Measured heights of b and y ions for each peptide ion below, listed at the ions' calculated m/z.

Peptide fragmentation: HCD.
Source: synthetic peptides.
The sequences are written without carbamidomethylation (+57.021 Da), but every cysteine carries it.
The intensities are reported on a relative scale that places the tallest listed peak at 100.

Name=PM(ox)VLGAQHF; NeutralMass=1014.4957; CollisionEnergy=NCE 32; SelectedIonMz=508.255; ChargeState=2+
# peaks
245.095,100% b2
303.145,94% y2
344.164,58% b3
559.262,58% y5
771.415,56% y7
672.346,55% y6
166.086,32% y1
713.365,32% b7
918.450,19% y8
585.307,15% b6
425.716,12% b8^2
457.248,12% b4
431.204,8% y3
502.241,5% y4
514.269,5% b5

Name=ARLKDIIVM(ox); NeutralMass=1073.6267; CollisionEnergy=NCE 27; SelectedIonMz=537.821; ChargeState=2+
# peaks
265.122,100% y2
810.520,99% b7
166.053,85% y1
909.588,65% b8
455.298,39% b8^2
697.436,34% b6
584.352,30% b5
405.763,21% b7^2
378.206,8% y3
469.325,7% b4
491.290,6% y4
349.221,5% b6^2
228.146,2% b2
847.496,2% y7
341.230,1% b3

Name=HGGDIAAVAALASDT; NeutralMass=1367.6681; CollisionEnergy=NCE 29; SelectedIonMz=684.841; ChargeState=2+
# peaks
396.704,100% b9^2
432.222,83% b10^2
863.437,48% b10
361.185,33% b8^2
488.764,26% b11^2
721.363,22% b8
622.294,19% b7
792.400,18% b9
976.521,15% b11
235.092,12% y2
1047.558,12% b12
393.162,8% y4
322.124,7% y3
551.257,7% b6
524.283,6% b12^2
120.066,5% y1
480.220,5% b5
506.246,5% y5
367.136,4% b4
311.651,3% b7^2
195.088,2% b2
567.799,2% b13^2
577.283,2% y6
648.320,2% y7
1134.590,2% b13

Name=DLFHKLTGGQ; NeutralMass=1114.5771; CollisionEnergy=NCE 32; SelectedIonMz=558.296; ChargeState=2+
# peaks
444.240,100% y8^2
147.076,87% y1
740.405,79% y7
229.118,63% b2
370.706,63% y7^2
603.346,61% y6
887.473,33% y8
204.098,29% y2
513.246,28% b4
641.341,24% b5
754.425,22% b6
261.119,21% y3
475.251,20% y5
500.782,18% y9^2
485.261,17% b9^2
969.515,13% b9
362.167,12% y4

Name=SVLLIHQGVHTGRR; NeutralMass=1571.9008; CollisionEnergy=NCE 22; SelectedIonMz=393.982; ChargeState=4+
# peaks
462.941,100% y12^3
580.823,20% y10^2
524.281,17% y9^2
387.551,15% y10^3
425.246,15% y11^3
187.108,10% b2
349.857,6% y9^3
455.752,6% y8^2
637.365,4% y11^2
391.723,2% y7^2
495.964,2% y13^3
300.192,1% b3

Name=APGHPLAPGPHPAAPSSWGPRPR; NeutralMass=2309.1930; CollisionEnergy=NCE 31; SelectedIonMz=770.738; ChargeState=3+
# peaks
974.519,100% y19^2
363.178,35% b4
833.932,35% y16^2
639.839,11% y12^2
869.450,9% y17^2
644.352,8% b7
925.992,6% y18^2
1071.559,6% y21^2
573.314,5% b6
169.097,3% b2
520.275,3% y9^2
636.336,3% b14^2
1032.537,3% b11
1039.543,3% y9
1278.670,3% y12
272.172,2% y2
460.230,2% b5
516.772,2% b11^2
600.817,2% b13^2
756.895,2% y14^2
785.405,2% y15^2
798.426,2% b9
1043.048,2% y20^2

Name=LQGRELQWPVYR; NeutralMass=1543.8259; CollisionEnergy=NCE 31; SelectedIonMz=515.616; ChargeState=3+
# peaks
534.303,100% y4
652.349,51% y10^2
825.458,40% b7
716.378,31% y11^2
267.655,22% y4^2
720.383,21% y5
437.251,10% y3
584.315,10% b5
697.399,10% b6
175.119,9% y1
242.150,9% b2
338.182,8% y2
1011.537,6% b8
413.233,4% b7^2
349.203,2% b6^2
360.695,2% y5^2
848.441,2% y6

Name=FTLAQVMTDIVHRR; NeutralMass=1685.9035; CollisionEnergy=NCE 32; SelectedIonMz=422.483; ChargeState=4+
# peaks
514.277,100% y8^2
448.757,94% y7^2
340.719,68% y5^2
175.119,28% y1
563.811,28% y9^2
398.233,20% y6^2
433.245,15% b4
362.207,13% b3
249.123,11% b2
561.303,8% b5
663.359,7% y11^2
627.840,5% y10^2
284.177,4% y4^2
468.279,4% y3
567.347,4% y4
234.643,2% y3^2

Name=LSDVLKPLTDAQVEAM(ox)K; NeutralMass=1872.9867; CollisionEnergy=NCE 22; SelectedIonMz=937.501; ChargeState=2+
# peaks
1218.604,100% y11
528.303,40% b5
415.219,28% b4
656.398,21% b6
673.853,12% y12^2
792.392,11% y7
365.185,9% y3
779.929,8% y14^2
1082.609,8% b10
837.443,7% y15^2
294.148,6% y2
316.150,6% b3
494.228,6% y4
730.395,6% y13^2
907.419,6% y8
790.930,5% b15^2
1380.773,5% b13
1509.816,5% b14
1459.782,4% y13
147.113,3% y1
755.412,3% b14^2
1281.705,3% b12

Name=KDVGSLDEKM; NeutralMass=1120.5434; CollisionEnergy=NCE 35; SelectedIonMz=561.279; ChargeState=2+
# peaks
278.153,100% y2
244.129,75% b2
715.362,56% b7
343.198,50% b3
407.196,50% y3
150.058,44% y1
844.405,37% b8
779.360,31% y7
487.251,25% b5
878.429,25% y8
993.456,25% y9
522.223,19% y4
600.335,19% b6
400.219,12% b4
635.307,6% y5
722.339,6% y6

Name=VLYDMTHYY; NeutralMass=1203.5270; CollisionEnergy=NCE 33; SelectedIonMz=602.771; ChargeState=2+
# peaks
992.382,100% y7
482.203,76% y3
213.160,75% b2
829.319,63% y6
714.292,28% y5
583.251,24% y4
1105.466,19% y8
345.145,14% y2
182.081,5% y1
491.250,2% b4
496.695,2% y7^2
860.397,1% b7